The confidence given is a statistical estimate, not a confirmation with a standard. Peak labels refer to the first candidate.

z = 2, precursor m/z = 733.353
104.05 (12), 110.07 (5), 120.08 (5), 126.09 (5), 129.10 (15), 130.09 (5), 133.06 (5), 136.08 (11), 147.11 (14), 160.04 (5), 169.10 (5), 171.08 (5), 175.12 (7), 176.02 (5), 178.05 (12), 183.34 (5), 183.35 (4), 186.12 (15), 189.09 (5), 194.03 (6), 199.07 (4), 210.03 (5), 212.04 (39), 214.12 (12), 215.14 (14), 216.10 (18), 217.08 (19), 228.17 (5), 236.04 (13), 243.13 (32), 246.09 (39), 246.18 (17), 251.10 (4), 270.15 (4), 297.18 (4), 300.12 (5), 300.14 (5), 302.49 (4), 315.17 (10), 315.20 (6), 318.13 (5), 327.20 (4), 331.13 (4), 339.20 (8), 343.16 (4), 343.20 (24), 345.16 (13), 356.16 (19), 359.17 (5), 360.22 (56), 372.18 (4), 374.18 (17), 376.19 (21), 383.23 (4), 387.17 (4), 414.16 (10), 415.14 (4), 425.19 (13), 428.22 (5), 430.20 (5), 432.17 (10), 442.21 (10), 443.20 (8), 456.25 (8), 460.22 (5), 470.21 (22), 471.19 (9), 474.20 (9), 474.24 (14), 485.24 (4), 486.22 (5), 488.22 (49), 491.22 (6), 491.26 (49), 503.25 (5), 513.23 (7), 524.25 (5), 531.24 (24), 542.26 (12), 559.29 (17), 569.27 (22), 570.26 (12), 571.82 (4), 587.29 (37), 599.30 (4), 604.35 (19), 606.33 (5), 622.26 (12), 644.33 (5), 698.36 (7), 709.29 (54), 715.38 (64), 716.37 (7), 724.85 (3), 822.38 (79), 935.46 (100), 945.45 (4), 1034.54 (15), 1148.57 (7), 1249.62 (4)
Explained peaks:
y1+ +R: 175.12
y3+ +NS: 376.19
y4+ +D: 491.22
y5+ +M: 622.26
y6+ +S: 709.29
y7+ +L: 822.38
y8+ +I: 935.46
y9+ +V: 1034.54
y10+ +N: 1148.57
y11+ +T: 1249.62
b2+ +TD: 217.08
b3+ +T: 318.13
b4+ +N: 432.17
b5+ +V: 531.24
b6+ +I: 644.33
b2-H2O+: 199.07
b3-H2O+: 300.12
b4-H2O+: 414.16
b4-NH3+: 415.14
b5-H2O+: 513.23
a2+: 189.09
a5+: 503.25
TNV internal: 315.17
NVI internal: 327.20
DTN internal: 331.13
DTNV internal: 430.20
immonium M: 104.05
Rank 1: TDTNVILSMDNSR, very high
Modified residues: none
Calculated mass: 1464.6879 Da
Intensity explained: 32%
Bond coverage: 10 of 12
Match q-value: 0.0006
From protein: Keratin, type II cytoskeletal 2 epidermal (KRT2, P35908)
Protein's organism: Homo sapiens
Cleavage: one end was not made by the enzyme
Order taken from the database: T1-D2, N11-S12

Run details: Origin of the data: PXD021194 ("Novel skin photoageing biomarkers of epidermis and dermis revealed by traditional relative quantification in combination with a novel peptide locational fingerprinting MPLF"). The sample was prepared from Homo sapiens. Sample details: material: skin epidermis. Proteolytic enzyme: trypsin. Precursors were fragmented using HCD; instrument: Q Exactive.